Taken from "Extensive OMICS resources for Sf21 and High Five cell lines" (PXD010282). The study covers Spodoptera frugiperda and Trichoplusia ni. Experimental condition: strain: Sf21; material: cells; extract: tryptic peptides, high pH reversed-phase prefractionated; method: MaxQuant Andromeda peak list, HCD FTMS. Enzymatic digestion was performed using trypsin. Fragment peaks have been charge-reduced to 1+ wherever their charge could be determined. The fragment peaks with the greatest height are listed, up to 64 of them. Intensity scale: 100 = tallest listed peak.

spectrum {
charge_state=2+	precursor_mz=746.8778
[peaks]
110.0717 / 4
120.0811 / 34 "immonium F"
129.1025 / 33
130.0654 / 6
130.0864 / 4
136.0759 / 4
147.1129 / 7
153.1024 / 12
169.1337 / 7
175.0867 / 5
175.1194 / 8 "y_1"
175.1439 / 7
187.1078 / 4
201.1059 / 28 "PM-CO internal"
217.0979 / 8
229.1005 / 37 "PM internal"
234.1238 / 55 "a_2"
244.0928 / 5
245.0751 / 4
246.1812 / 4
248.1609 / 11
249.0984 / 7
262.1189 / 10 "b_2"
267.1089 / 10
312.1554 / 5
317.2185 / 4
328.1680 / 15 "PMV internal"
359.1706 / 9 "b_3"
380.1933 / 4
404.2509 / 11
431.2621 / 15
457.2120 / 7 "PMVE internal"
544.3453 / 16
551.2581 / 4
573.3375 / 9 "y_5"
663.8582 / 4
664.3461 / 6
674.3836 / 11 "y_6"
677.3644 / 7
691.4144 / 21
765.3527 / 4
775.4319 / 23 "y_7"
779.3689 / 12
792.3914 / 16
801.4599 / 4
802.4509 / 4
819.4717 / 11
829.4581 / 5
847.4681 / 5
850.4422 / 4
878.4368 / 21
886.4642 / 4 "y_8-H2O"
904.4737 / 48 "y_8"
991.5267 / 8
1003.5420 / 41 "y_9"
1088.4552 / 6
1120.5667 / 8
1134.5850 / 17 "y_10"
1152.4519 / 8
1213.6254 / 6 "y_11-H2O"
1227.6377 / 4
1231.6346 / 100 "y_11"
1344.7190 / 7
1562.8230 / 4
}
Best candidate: NFPMVETTGEVLR (secure)
PTMs: none
Monoisotopic mass: 1491.7392 Da
Mass error: +1.3 ppm
Cleavages seen: 8 of 12
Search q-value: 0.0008
Neutral mass: 1491.741 Da
Residues the ladder does not order: N1-F2, G9-L12